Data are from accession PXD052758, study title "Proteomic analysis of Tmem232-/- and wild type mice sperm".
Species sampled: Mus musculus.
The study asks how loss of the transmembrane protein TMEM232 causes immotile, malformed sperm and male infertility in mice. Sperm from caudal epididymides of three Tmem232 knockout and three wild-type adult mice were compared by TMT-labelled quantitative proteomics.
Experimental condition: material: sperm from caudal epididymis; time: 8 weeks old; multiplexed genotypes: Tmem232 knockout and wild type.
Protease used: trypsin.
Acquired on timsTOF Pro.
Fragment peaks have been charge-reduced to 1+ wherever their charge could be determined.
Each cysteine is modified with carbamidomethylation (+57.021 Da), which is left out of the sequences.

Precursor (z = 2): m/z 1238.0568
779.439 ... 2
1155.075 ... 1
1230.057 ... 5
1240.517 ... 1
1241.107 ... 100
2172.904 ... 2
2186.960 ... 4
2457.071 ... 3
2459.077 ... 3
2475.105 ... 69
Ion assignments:
2172.904  b19
2475.105  prec
Putative peptide: QFHLHWGSSDDHGSEHTVDGVK
Confidence: 60%
Next best: something else, 40%
Measured neutral mass: 2474.099 Da